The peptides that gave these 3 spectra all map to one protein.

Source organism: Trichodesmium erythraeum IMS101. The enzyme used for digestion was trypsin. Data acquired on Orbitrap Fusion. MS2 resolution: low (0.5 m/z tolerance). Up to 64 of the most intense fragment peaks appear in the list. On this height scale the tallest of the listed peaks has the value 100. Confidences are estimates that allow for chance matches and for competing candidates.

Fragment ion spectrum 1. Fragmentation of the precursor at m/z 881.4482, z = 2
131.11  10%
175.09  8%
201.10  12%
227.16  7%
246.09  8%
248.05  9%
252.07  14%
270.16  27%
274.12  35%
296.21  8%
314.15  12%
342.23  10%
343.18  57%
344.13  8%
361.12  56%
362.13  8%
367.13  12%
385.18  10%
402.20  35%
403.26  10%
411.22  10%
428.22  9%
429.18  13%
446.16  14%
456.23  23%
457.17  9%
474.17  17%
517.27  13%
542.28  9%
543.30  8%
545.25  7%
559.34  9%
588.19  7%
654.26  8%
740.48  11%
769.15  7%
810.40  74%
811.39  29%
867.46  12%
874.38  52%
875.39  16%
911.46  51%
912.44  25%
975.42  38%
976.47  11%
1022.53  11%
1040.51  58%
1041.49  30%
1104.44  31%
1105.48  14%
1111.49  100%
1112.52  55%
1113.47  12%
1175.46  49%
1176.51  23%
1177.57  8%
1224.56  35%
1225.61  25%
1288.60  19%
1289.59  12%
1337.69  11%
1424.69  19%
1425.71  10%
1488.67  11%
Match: LC(cam)SLLAETPLM(ox)DNIR (confidence 0.99)
Labelled peaks:
131.11  10% ?
175.09  8% y1
201.10  12% ?
227.16  7% ?
246.09  8% a2
248.05  9% ?
252.07  14% ?
270.16  27% y2-H2O
274.12  35% b2
296.21  8% ?
314.15  12% ?
342.23  10% ?
343.18  57% b3-H2O
344.13  8% ?
361.12  56% b3
362.13  8% b3 13C
367.13  12% ?
385.18  10% y3-NH3
402.20  35% y3
403.26  10% y3 13C
411.22  10% ?
428.22  9% ?
429.18  13% ?
446.16  14% a4
456.23  23% b4-H2O
457.17  9% b4-H2O 13C
474.17  17% b4
517.27  13% y4
542.28  9% ?
543.30  8% ?
545.25  7% ?
559.34  9% a5
588.19  7% y10 2+
654.26  8% ?
740.48  11% ?
769.15  7% b7-H2O
810.40  74% ?
811.39  29% ?
867.46  12% ?
874.38  52% y7
875.39  16% y7 13C
911.46  51% ?
912.44  25% ?
975.42  38% y8
976.47  11% y8 13C
1022.53  11% ?
1040.51  58% ?
1041.49  30% ?
1104.44  31% y9
1105.48  14% y9 13C
1111.49  100% ?
1112.52  55% ?
1113.47  12% ?
1175.46  49% y10
1176.51  23% y10 13C
1177.57  8% ?
1224.56  35% ?
1225.61  25% ?
1288.60  19% y11
1289.59  12% y11 13C
1337.69  11% ?
1424.69  19% ?
1425.71  10% ?
1488.67  11% y13

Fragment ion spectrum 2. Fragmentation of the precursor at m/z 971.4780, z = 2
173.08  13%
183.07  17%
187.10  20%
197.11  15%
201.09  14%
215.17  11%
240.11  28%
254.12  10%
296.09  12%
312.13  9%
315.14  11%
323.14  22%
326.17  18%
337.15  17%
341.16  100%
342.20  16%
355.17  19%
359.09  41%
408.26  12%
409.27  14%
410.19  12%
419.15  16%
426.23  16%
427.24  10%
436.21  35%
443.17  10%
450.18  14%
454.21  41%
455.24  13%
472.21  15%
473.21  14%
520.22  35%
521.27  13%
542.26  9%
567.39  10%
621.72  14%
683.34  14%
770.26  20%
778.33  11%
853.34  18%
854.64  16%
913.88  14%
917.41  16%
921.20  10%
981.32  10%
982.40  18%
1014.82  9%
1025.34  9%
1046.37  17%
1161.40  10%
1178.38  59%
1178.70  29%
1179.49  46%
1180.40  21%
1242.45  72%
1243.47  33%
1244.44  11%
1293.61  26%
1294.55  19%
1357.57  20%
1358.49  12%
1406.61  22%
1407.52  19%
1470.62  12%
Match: GTVTIIDPVEM(ox)SYTNSAK (confidence 0.99)
Labelled peaks:
173.08  13% ?
183.07  17% ?
187.10  20% ?
197.11  15% ?
201.09  14% ?
215.17  11% ?
240.11  28% b3-H2O
254.12  10% ?
296.09  12% ?
312.13  9% ?
315.14  11% ?
323.14  22% ?
326.17  18% ?
337.15  17% ?
341.16  100% b4-H2O
342.20  16% ?
355.17  19% ?
359.09  41% b4
408.26  12% ?
409.27  14% ?
410.19  12% ?
419.15  16% y4
426.23  16% ?
427.24  10% ?
436.21  35% ?
443.17  10% ?
450.18  14% ?
454.21  41% b5-H2O
455.24  13% b5-H2O 13C
472.21  15% b5
473.21  14% ?
520.22  35% y5
521.27  13% y5 13C
542.26  9% ?
567.39  10% ?
621.72  14% y11 2+
683.34  14% y6
770.26  20% y7
778.33  11% ?
853.34  18% ?
854.64  16% ?
913.88  14% ?
917.41  16% y8
921.20  10% ?
981.32  10% ?
982.40  18% ?
1014.82  9% ?
1025.34  9% b10
1046.37  17% y9
1161.40  10% ?
1178.38  59% ?
1178.70  29% ?
1179.49  46% ?
1180.40  21% ?
1242.45  72% y11
1243.47  33% y11 13C
1244.44  11% ?
1293.61  26% ?
1294.55  19% ?
1357.57  20% y12
1358.49  12% y12 13C
1406.61  22% ?
1407.52  19% ?
1470.62  12% y13

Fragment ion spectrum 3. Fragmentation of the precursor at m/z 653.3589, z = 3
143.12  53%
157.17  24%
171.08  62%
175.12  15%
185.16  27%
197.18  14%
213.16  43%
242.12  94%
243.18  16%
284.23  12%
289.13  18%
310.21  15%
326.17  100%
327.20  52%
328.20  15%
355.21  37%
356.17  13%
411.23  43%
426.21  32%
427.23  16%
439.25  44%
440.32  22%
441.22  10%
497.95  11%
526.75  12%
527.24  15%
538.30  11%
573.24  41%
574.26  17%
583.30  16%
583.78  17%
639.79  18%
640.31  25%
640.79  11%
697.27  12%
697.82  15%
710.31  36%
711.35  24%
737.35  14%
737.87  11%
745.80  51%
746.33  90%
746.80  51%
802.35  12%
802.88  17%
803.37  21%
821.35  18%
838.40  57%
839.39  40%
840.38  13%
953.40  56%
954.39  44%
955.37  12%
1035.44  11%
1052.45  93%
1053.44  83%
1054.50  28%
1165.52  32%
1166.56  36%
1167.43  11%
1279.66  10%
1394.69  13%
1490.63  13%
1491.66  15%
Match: GLAILPDLIVDQHFHNR (confidence 0.99)
Labelled peaks:
143.12  53% a2
157.17  24% y1-H2O
171.08  62% b2
175.12  15% y1
185.16  27% ?
197.18  14% ?
213.16  43% ?
242.12  94% b3
243.18  16% ?
284.23  12% ?
289.13  18% y2
310.21  15% ?
326.17  100% ?
327.20  52% ?
328.20  15% ?
355.21  37% b4
356.17  13% b4 13C
411.23  43% ?
426.21  32% y3
427.23  16% ?
439.25  44% ?
440.32  22% ?
441.22  10% ?
497.95  11% y12 3+
526.75  12% ?
527.24  15% y8 2+
538.30  11% ?
573.24  41% y4
574.26  17% y4 13C
583.30  16% ?
583.78  17% y9 2+
639.79  18% ?
640.31  25% y10 2+
640.79  11% ?
697.27  12% ?
697.82  15% y11 2+
710.31  36% y5
711.35  24% ?
737.35  14% y12-NH3 2+ or y12-H2O 2+
737.87  11% ?
745.80  51% ?
746.33  90% y12 2+
746.80  51% ?
802.35  12% ?
802.88  17% y13 2+
803.37  21% ?
821.35  18% y6-NH3
838.40  57% y6
839.39  40% ?
840.38  13% ?
953.40  56% y7
954.39  44% y7 13C
955.37  12% ?
1035.44  11% y8-NH3
1052.45  93% y8
1053.44  83% ?
1054.50  28% ?
1165.52  32% y9
1166.56  36% ?
1167.43  11% ?
1279.66  10% ?
1394.69  13% ?
1490.63  13% y12
1491.66  15% y12 13C

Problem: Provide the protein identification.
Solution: Cyanophycinase (Tery_1964, Q113V8).

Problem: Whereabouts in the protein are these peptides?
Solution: LCSLLAETPLMDNIR (117-131), GLAILPDLIVDQHFHNR (175-191), GTVTIIDPVEMSYTNSAK (232-249).

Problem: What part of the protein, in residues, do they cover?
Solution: The covered part amounts to 50 of 291 residues (17%).